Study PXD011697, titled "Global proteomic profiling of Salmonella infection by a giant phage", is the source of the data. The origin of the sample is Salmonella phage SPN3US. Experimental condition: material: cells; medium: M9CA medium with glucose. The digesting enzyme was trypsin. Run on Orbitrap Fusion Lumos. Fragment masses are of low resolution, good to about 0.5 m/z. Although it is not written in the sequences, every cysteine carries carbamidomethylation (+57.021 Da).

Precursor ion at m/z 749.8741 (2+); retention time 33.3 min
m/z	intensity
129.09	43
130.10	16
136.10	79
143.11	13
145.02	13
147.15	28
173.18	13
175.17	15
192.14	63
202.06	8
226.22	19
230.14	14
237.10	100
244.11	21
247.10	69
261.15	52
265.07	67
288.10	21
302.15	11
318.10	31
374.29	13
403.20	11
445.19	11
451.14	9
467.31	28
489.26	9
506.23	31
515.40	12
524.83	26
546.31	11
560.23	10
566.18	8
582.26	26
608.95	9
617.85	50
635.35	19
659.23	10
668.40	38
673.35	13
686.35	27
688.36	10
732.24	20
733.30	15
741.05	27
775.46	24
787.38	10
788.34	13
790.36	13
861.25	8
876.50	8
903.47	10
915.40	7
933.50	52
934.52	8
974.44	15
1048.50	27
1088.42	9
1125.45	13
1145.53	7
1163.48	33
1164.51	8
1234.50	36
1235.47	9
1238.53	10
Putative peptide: YTADDGTSK(me)TALNK (very likely)
Modifications: methylation on K9
Elemental formula: C63H103N17O25
Monoisotopic mass: 1497.7311 Da
Error: +1.7 ppm
Matched intensity: 63%
Bonds covered: 13 of 13
Neutral mass: 1497.734 Da
Order not fixed by the main ion series: none
Peak assignments:
129.09 → y1-H2O+
147.15 → y1+
237.10 → a2+
244.11 → y2-NH3+
247.10 → b2-H2O+
261.15 → y2+
265.07 → b2+
318.10 → b3-H2O+
374.29 → y3+
445.19 → y4+
451.14 → b4+
467.31 → y9++
524.83 → y10++
546.31 → y5+
566.18 → b5+
582.26 → y11++
608.95 → y12-H2O++
617.85 → y12++
668.40 → y13++
688.36 → y6+
741.05 → p-H2O++
775.46 → y7+
876.50 → y8+
915.40 → y9-H2O+
933.50 → y9+
934.52 → y9+ iso1
1048.50 → y10+
1125.45 → b11+
1145.53 → y11-H2O+
1163.48 → y11+
1164.51 → y11+ iso1
1234.50 → y12+
1235.47 → y12+ iso1
1238.53 → b12+